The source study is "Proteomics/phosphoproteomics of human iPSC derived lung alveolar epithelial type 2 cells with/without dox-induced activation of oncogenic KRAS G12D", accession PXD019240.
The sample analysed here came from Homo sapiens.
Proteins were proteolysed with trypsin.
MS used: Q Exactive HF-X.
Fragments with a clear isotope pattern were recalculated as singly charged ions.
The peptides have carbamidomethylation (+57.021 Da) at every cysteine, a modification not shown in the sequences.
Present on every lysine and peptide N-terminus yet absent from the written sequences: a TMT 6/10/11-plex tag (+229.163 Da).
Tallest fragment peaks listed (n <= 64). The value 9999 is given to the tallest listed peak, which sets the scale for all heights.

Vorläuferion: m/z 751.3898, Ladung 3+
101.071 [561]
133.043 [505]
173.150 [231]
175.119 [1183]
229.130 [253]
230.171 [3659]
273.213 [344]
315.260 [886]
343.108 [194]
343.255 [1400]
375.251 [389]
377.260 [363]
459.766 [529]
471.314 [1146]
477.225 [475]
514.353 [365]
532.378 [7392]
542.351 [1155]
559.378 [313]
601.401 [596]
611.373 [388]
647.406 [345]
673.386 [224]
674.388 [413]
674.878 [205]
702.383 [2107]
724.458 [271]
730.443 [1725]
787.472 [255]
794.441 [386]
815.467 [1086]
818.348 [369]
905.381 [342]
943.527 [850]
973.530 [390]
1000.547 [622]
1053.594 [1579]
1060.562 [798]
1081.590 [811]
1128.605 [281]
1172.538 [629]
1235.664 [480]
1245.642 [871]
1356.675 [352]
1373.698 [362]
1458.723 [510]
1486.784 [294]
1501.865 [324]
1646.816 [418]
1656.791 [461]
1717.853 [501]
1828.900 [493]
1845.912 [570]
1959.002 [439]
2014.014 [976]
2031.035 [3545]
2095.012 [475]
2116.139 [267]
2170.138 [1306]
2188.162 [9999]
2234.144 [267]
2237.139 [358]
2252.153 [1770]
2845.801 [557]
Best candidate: LQACLQGQSGADM(+15.99)DKR
ID confidence: 0.99
Error: +0.9 ppm
Bonds covered: 12 of 15
Precursor neutral mass: 2251.148 Da
Order not fixed by the main ion series: S9-D12
Fragment ions: 101.071 (immonium Q), 133.043 (immonium C(cam)), 175.119 (y(1)+), 230.171 (intact tag), 315.260 (a(1)+), 343.255 (b(1)+), 471.314 (b(2)+), 514.353 (a(3)+), 532.378 (y(2)+), 542.351 (b(3)+), 647.406 (y(3)+), 674.388 (a(4)+), 702.383 (b(4)+), 730.443 (y(4)-CH4SO+), 787.472 (a(5)+), 794.441 (y(4)+), 815.467 (b(5)+), 943.527 (b(6)+), 973.530 (y(7)-CH4SO+), 1000.547 (b(7)+), 1060.562 (y(8)-CH4SO+), 1128.605 (b(8)+), 1245.642 (y(10)-CH4SO+), 1373.698 (y(11)-CH4SO+), 1458.723 (b(12)+), 1486.784 (y(12)-CH4SO+), 1646.816 (y(13)-CH4SO+), 1656.791 (b(14)-CH4SO+), 1717.853 (y(14)-CH4SO+), 1845.912 (y(15)-CH4SO+), 2252.153 (precursor+)